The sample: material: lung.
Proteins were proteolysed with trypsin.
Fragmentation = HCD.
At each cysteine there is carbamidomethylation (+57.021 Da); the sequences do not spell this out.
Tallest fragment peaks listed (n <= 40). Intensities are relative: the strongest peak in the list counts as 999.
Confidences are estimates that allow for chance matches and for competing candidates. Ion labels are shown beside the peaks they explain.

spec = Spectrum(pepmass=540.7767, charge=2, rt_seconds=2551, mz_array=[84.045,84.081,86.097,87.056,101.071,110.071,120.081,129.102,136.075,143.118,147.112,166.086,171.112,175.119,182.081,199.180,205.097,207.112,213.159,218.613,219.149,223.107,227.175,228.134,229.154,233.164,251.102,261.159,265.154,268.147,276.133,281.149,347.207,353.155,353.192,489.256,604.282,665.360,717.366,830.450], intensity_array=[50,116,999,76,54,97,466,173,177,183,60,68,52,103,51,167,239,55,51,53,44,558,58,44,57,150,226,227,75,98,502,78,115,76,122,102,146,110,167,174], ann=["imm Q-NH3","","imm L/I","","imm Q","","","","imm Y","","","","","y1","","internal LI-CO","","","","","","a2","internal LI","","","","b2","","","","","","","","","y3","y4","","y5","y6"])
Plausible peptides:
- SYLIDQWR: 0.99
Molecular formula: C50H73N13O14 | Theoretical neutral mass: 1079.5400 Da | Share of listed intensity explained: 46% | Bond coverage: 5 of 7 | Measured neutral mass: 1079.539 Da